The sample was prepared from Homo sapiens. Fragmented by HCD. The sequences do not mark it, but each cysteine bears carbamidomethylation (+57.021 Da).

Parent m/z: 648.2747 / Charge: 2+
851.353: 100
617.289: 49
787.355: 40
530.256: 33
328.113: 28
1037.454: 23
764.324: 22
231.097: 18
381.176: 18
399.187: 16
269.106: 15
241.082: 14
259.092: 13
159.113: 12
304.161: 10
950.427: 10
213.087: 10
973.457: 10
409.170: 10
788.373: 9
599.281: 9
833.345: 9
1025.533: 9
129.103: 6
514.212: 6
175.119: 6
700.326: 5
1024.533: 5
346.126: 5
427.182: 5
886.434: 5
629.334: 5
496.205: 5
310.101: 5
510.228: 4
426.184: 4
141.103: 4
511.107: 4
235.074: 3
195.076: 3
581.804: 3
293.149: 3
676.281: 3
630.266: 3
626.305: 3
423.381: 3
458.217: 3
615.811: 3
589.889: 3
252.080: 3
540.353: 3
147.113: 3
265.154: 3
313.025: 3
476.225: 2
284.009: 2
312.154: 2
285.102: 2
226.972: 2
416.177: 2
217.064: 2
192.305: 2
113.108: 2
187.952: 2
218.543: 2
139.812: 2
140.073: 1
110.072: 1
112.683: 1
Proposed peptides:
* EESVSM[Oxidation]SPEER (confidence 0.99)
Formula: C50H82N14O24S | Share of listed intensity explained: 68% | Bonds covered: 8 of 10 | From protein: Ubiquitin carboxyl-terminal hydrolase isozyme L3 (UCHL3, P15374) | Location: 124-134 | Organism: Homo sapiens | Observed mass: 1294.535 Da
Peak assignments: 175.119 = y1 | 217.064 = internal SM[Oxidation]-18 | 231.097 = a2 | 235.074 = internal SM[Oxidation] | 241.082 = b2-18 | 259.092 = b2 | 304.161 = y2 | 328.113 = b3-18 | 346.126 = b3 | 416.177 = y3-17 | 426.184 = y7^2+ | 427.182 = b4-18 | 510.228 = y9-18^2+ | 514.212 = b5-18 | 530.256 = y4 | 599.281 = y5-18 | 617.289 = y5 | 700.326 = y6-64 | 764.324 = y6 | 787.355 = y7-64 | 833.345 = y7-18 | 851.353 = y7 | 950.427 = y8 | 973.457 = y9-64 | 1037.454 = y9